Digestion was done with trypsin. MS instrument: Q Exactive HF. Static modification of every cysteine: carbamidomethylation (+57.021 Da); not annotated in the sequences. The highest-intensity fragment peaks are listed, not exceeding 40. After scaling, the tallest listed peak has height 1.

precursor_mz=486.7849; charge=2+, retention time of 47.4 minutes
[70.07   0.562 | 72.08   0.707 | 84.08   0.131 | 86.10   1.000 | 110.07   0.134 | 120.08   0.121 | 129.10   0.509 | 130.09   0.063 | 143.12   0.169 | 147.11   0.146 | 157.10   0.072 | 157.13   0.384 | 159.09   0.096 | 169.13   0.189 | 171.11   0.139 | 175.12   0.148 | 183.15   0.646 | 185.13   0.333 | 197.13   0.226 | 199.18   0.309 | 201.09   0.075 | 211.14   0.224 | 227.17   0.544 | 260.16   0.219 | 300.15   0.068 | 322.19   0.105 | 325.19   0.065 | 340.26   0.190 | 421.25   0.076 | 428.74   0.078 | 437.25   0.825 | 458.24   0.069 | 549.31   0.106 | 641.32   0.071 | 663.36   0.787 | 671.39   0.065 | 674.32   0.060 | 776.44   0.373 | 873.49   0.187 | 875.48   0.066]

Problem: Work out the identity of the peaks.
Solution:
imm(L/I)	86.10
y7++	437.25
y5	663.36
imm(V)	72.08
int(PI-CO)	183.15
imm(P)	70.07
y6	776.44
b2	197.13
int(PI)	211.14
a2	169.13
y7	873.49
y1	175.12
imm(F)	120.08
y4	549.31
y2	322.19
y7-NH3++	428.74
y3	421.25
int(PIN)	325.19

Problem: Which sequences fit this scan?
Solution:
- VPINQVFR 99%

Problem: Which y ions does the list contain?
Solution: y1, y2, y3, y4, y5, y6 and y7.

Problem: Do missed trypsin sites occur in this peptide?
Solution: There are none.

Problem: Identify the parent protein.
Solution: Chitin-binding type-2 domain-containing protein (A0A7M7QH37), residues 295 to 302; it is shared, with other genes numbering 1.

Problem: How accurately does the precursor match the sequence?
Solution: A theoretical m/z of 486.7849 puts the error at 0.0 ppm.